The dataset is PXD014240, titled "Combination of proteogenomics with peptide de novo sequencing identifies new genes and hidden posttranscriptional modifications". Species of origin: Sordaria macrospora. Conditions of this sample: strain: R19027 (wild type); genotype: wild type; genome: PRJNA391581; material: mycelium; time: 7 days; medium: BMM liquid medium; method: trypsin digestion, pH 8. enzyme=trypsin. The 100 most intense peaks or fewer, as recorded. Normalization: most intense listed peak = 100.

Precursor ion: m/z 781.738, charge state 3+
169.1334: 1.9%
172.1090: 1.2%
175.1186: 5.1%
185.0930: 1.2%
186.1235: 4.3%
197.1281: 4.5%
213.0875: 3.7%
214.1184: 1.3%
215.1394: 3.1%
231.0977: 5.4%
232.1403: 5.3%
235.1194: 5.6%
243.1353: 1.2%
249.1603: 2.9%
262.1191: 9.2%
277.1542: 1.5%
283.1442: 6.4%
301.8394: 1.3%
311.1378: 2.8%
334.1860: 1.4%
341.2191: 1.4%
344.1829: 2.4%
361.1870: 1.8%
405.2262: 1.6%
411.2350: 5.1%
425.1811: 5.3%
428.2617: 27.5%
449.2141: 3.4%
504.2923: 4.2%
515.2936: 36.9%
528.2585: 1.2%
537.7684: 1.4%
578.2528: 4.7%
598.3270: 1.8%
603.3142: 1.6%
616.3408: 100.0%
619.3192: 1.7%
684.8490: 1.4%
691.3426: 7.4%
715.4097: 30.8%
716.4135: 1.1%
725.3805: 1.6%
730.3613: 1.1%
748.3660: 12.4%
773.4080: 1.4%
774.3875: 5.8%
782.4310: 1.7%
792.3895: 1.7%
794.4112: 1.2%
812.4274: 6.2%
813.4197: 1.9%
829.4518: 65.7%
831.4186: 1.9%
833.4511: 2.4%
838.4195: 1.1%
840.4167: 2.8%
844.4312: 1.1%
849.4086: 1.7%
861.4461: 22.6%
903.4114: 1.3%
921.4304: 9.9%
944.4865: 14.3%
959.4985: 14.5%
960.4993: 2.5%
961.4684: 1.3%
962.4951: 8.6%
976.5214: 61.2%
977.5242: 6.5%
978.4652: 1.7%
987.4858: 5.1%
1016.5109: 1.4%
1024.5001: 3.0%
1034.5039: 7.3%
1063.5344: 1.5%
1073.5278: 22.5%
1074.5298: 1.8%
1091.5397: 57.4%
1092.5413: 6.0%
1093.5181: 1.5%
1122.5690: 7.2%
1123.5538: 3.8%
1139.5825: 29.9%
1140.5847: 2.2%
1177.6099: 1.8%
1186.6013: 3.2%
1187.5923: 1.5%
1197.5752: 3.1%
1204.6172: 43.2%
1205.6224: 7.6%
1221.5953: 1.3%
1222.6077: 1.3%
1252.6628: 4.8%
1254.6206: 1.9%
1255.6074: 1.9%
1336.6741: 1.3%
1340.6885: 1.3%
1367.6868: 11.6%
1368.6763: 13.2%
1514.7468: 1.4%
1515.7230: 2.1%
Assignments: 175.1186 is y1, 232.1403 is y2, 428.2617 is y4, 515.2936 is y5, 616.3408 is y6, 715.4097 is y7, 829.4518 is y8, 976.5214 is y9, 1139.5825 is y10, 1252.6628 is y11, 405.2262 is b4, 504.2923 is b5, 619.3192 is b6, 748.3660 is b7, 861.4461 is b8, 962.4951 is b9, 1091.5397 is b10, 1204.6172 is b11, 1367.6868 is b12, 1514.7468 is b13, 411.2350 is y4-NH3, 598.3270 is y6-H2O, 812.4274 is y8-NH3, 959.4985 is y9-NH3, 944.4865 is b9-H2O, 1073.5278 is b10-H2O, 1186.6013 is b11-H2O, 833.4511 is a8, 1063.5344 is a10, 169.1334 is int. PV-CO, 185.0930 is int. SP, 186.1235 is int. NV-CO, 197.1281 is int. PV, 213.0875 is int. TE-H2O, 214.1184 is int. NV, 215.1394 is int. IT, 231.0977 is int. TE, 235.1194 is int. PH, 243.1353 is int. EI, 249.1603 is int. LY-CO, 262.1191 is int. FN, 277.1542 is int. LY, 283.1442 is int. YF-CO, 311.1378 is int. YF, 334.1860 is int. PHV, 344.1829 is int. EIT, 361.1870 is int. FNV, 425.1811 is int. YFN, 449.2141 is int. PHVD, 578.2528 is int. PHVDE, 691.3426 is int. PHVDEI, 716.4135 is y7 13C, 960.4993 is y9-NH3 13C, 977.5242 is y9 13C, 1074.5298 is b10-H2O 13C, 1092.5413 is b10 13C, 1140.5847 is y10 13C, 1205.6224 is b11 13C
Proposed peptide: GLPHVDEITELYFNVTSPVGR
How sure: 0.99
Chemical formula: C106H163N27O33
Calculated mass: 2342.1907 Da
Explained intensity: 87%
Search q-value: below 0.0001
Protein match: Aminoglycoside phosphotransferase domain-containing protein (SMACR_00446, A0A8S8ZSL1)
Residues: 283-303
Protein's organism: Sordaria macrospora